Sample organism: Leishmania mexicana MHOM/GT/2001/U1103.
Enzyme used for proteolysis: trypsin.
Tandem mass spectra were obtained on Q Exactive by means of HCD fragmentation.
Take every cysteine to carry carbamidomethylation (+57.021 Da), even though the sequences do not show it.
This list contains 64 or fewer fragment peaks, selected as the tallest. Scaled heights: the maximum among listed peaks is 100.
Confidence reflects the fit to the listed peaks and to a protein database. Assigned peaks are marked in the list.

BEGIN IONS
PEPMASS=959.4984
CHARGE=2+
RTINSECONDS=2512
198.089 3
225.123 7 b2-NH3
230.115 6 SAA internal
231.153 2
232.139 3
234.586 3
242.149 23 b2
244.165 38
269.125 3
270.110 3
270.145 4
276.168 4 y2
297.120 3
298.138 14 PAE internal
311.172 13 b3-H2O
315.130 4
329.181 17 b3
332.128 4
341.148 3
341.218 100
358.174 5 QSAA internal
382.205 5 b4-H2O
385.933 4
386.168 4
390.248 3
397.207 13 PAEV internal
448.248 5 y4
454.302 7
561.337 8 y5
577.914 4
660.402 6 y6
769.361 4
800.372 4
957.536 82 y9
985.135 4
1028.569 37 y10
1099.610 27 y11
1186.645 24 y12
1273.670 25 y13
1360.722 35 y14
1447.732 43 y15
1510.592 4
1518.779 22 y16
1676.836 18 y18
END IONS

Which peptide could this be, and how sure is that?
1. LQSAASSSSAAPAEVLATTR (99%)

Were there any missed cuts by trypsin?
Count: 0.

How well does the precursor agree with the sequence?
Referenced to the computed m/z of 959.4974, the error is +1.0 ppm.